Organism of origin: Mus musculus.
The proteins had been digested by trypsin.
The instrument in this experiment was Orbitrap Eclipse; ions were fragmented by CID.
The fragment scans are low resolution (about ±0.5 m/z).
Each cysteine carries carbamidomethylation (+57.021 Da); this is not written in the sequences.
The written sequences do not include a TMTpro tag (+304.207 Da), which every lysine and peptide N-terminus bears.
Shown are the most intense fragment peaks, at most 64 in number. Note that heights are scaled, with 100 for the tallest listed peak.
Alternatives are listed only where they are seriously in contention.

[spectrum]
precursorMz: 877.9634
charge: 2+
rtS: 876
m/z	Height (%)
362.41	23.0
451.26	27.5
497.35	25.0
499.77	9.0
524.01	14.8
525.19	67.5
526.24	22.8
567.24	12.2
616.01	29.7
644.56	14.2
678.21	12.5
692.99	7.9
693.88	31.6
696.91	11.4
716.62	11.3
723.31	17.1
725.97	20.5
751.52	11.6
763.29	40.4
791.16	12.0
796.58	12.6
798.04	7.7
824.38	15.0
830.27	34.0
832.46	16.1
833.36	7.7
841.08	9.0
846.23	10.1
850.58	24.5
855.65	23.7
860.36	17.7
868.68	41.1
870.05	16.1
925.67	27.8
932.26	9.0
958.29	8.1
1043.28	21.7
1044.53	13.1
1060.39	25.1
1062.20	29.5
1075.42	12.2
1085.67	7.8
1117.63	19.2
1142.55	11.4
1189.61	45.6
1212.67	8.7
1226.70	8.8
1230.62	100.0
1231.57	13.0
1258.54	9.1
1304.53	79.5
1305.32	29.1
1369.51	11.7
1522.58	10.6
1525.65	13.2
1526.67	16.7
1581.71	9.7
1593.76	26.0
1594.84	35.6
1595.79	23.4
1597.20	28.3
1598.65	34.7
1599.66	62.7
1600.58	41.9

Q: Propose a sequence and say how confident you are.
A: GYPAHTEEDK 99%

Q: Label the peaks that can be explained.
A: 1230.62 = y8; 1304.53 = b9; 525.19 = b2; 1189.61 = b8; 868.68 = p-18^2; 830.27 = b5; 616.01 = y8^2; 925.67 = y5; 451.26 = y1; 1060.39 = b7; 497.35 = a2; 362.41 = b1; 526.24 = b2+i; 824.38 = y4; 1044.53 = y6-18; 1231.57 = y8+i; 678.21 = y3-17; 567.24 = y7^2

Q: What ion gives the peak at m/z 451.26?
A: The ion at m/z 451.26 is y1, corresponding to the last residue (K), charge 1+.

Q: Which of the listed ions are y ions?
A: y1, y4, y5, y7 and y8.